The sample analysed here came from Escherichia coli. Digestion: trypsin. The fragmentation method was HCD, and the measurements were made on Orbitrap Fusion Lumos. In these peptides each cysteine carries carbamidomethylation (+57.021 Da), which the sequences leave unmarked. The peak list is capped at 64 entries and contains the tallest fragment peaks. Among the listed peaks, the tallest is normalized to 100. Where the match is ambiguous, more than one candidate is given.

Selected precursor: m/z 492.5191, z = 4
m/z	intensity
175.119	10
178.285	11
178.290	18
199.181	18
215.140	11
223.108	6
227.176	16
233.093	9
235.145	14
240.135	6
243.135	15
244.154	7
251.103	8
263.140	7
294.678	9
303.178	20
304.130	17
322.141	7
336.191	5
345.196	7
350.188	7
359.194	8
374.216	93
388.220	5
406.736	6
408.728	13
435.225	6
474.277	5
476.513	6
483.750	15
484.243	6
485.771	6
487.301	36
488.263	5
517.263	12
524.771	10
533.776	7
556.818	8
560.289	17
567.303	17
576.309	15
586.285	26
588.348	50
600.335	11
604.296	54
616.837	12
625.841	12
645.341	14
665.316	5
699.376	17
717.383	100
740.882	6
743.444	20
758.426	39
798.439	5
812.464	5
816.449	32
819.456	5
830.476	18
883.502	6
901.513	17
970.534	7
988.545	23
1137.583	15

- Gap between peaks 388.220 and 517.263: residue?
  The match is glutamate (E): gap 129.043, residue mass 129.043.

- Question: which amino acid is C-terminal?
  Arginine (R)

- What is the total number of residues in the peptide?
  18 residues in total.

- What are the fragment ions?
  y1 +R: 175.119
y2 +Q: 303.178
y3 +A: 374.216
y4 +L: 487.301
y4²⁺: 244.154
y5 +T: 588.348
y5²⁺: 294.678
y7 +LE: 830.476
y8 +A: 901.513
y9 +S: 988.545
y10²⁺ +Y: 576.309
b4: 388.220
b5 +E: 517.263
b6 +S: 604.296
b7 +I: 717.383
b7²⁺: 359.194
b8 +V: 816.449
b8²⁺: 408.728
b10²⁺ +YS: 533.776
b11 +A: 1137.583
b12²⁺ +L: 625.841
b14²⁺ +ET: 740.882
y7-H2O: 812.464
y7-H2O²⁺: 406.736
y8-H2O: 883.502
y9-H2O: 970.534
y9-H2O²⁺: 485.771
y10-H2O²⁺: 567.303
b6-H2O: 586.285
b7-H2O: 699.376
b7-H2O²⁺: 350.188
b8-H2O: 798.439
b10-H2O²⁺: 524.771
b11-H2O²⁺: 560.289
b12-H2O²⁺: 616.837
p-NH3⁴⁺: 488.263
int TL: 215.140
int YS-CO: 223.108
int YS-H2O: 233.093
int VY-CO: 235.145
int LE: 243.135
int YS: 251.103
int VY: 263.140
int YSA-H2O: 304.130
int YSA: 322.141
int YSAL: 435.225

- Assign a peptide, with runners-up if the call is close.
  KSTAESIVYSALETLAQR
P(correct): 99%

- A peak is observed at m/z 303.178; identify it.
  The signal at m/z 303.178 is annotated y2: the last 2 residues (QR), charge 1+.

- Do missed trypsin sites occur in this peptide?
  Uncut after K1; total 1.